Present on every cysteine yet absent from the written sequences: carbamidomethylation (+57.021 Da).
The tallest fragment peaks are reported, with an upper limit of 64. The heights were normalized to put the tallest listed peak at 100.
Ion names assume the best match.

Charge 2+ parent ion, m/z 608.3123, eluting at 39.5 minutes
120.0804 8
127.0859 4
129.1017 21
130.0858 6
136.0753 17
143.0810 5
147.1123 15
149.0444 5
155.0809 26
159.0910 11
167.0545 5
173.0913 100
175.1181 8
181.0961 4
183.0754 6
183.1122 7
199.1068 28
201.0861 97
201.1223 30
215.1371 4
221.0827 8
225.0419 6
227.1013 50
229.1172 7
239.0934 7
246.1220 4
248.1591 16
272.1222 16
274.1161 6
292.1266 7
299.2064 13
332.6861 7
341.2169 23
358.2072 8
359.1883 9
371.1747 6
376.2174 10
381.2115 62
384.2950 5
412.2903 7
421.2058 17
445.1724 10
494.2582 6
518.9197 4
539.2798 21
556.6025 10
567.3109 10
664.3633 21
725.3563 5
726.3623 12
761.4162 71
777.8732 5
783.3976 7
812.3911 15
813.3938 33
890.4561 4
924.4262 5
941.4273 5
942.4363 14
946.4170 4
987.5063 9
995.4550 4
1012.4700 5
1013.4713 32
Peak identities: y1+ +K at 147.1123 | y3+ +PP at 341.2169 | y5+ +PE at 567.3109 | y6+ +P at 664.3633 | y6++ at 332.6861 | y7+ +P at 761.4162 | y7++ at 381.2115 | y8+ +E at 890.4561 | y9+ +P at 987.5063 | y9++ at 494.2582 | b2+ +EV at 229.1172 | y1-H2O+ at 129.1017 | y1-NH3+ at 130.0858 | a2+ at 201.1223 | internal PEPP at 421.2058
Candidates, best first: {"EVPEPPPEPPK": "almost certain, 99%"}
PTMs: none
Molecular formula: C56H86N12O18
Precursor error: -6.8 ppm
Matched intensity: 31%
Backbone bonds with an ion: 7 of 10
Precursor neutral mass: 1214.610 Da
Probably mixed in: AEAESWYQTK, charge 2, m/z 606.78; its peaks: b2+ at 201.0861 | y2+ at 248.1591 | b3+ at 272.1222 | y3+ at 376.2174 | y4+ at 539.2798 | y5+ at 725.3563 | y6+ at 812.3911 | y7+ at 941.4273 | y8+ at 1012.4700

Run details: The sample derives from Mus musculus. Conditions of this sample: strain: C57BL/6J; material: quadriceps muscle; extract: multiplexed kinase inhibitor bead enrichment. The proteins underwent trypsin digestion. MS instrument: Q Exactive HF | fragmentation: HCD.